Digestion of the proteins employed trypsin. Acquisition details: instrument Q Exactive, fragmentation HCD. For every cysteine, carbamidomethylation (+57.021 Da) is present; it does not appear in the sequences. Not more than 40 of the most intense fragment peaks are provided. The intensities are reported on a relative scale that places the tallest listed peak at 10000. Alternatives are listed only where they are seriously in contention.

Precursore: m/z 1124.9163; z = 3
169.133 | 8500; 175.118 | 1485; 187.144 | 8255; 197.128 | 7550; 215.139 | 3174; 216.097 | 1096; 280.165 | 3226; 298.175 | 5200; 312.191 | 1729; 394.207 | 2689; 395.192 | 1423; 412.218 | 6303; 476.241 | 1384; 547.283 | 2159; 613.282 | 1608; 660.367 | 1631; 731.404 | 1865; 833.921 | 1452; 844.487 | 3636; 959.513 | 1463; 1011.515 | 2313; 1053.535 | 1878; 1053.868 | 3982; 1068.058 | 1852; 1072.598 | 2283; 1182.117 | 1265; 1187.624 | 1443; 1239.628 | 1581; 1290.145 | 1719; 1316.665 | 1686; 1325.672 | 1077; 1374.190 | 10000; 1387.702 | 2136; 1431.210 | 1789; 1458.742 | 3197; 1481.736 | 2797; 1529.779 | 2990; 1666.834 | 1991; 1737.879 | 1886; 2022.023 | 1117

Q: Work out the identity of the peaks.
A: 175.118: y1, 187.144: a2, 197.128: b2-18, 215.139: b2, 216.097: TN internal, 280.165: PVT-18 internal, 298.175: PVT internal, 312.191: b3, 412.218: PVTN internal, 476.241: y4, 547.283: y5, 613.282: PATDEV internal, 660.367: y6, 731.404: y7, 833.921: y16^2, 844.487: y8, 959.513: y9, 1011.515: y20^2, 1053.535: y31^3, 1053.868: y31^3 iso1, 1068.058: y21^2, 1072.598: y10, 1182.117: y23^2, 1187.624: y11, 1239.628: y24^2, 1290.145: y25^2, 1316.665: y12, 1325.672: y26^2, 1374.190: y27^2, 1387.702: y13, 1431.210: y28^2, 1458.742: y14, 1481.736: y29^2, 1529.779: y15, 1666.834: y16, 1737.879: y17, 2022.023: y20

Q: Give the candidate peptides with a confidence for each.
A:
1) TLPVTNPATDEVIGQVAHAAAEDLDLALAATER, 99%